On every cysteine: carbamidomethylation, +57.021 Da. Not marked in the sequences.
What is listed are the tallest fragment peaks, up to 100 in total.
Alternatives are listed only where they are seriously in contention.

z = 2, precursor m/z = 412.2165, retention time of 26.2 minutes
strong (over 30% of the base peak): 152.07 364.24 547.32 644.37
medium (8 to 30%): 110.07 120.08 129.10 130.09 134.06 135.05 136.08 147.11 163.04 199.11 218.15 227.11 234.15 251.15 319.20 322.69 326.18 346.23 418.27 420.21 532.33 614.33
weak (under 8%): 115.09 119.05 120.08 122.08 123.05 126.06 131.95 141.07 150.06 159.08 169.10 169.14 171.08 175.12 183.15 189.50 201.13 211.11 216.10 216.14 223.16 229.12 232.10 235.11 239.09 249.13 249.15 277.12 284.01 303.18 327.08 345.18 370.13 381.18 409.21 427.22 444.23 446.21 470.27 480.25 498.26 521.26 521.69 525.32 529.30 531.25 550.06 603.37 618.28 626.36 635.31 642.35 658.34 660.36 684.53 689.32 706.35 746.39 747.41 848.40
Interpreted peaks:
  147.11 y1
  218.15 y2
  319.20 y3
  418.27 y4
  547.32 y5
  644.37 y6
  322.69 y6 2+
  129.10 y1-H2O
  130.09 y1-NH3
  201.13 y2-NH3
  529.30 y5-H2O
  626.36 y6-H2O
  326.18 internal PEV
  427.22 internal PEVT
  498.26 internal PEVTA
  110.07 imm(H)
First choice: (+42.01)-HPEVTAK
ID confidence: strong
Could also be: n/a
Monoisotopic mass: 822.4236 Da; Error: -6.2 ppm; Share of listed intensity explained: 35%; Bond coverage: 6 of 6; Neutral mass: 822.418 Da; Residues whose order the peaks leave open: none

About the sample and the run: The sample was prepared from Homo sapiens. Digestion protease: trypsin. Acquired with HCD fragmentation.